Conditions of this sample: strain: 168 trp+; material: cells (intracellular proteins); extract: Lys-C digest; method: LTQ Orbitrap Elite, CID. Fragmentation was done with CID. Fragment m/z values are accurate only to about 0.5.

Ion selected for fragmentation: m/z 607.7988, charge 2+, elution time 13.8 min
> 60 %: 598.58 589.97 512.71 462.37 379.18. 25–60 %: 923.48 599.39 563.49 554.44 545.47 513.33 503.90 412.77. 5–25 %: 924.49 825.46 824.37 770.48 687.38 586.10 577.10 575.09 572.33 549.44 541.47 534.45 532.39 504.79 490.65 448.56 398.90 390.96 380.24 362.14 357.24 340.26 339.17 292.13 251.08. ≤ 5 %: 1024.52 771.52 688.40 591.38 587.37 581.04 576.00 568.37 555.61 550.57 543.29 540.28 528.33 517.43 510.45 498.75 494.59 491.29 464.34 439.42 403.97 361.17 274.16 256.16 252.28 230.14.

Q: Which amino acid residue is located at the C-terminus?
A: Alanine [A].

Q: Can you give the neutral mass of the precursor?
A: 1213.583 Da, where the mass equals 2 times (m/z − 1.00728).

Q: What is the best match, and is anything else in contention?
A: NWRETHVTTA (near certain, 99%)

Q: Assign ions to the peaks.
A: [(274.16, "y3-H2O+"), (292.13, "y3+"), (412.77, "b6++"), (462.37, "b7++"), (512.71, "b8++"), (528.33, "y5+"), (563.49, "b9++"), (568.37, "b4-H2O+"), (586.10, "b4+"), (598.58, "p-H2O++"), (687.38, "b5+"), (688.40, "b5+ 13C"), (824.37, "b6+"), (825.46, "b6+ 13C"), (923.48, "b7+"), (924.49, "b7+ 13C"), (1024.52, "b8+")]

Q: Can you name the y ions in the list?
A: y3 and y5.

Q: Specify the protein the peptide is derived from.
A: Phosphoribosylformylglycinamidine synthase subunit PurQ (purQ, P12041), residues 218 to 227.

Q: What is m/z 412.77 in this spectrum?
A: It is b6++ at m/z 412.77: the first 6 residues (NWRETH), charge 2+.

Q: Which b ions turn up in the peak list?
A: b4, b5, b6, b7, b8 and b9.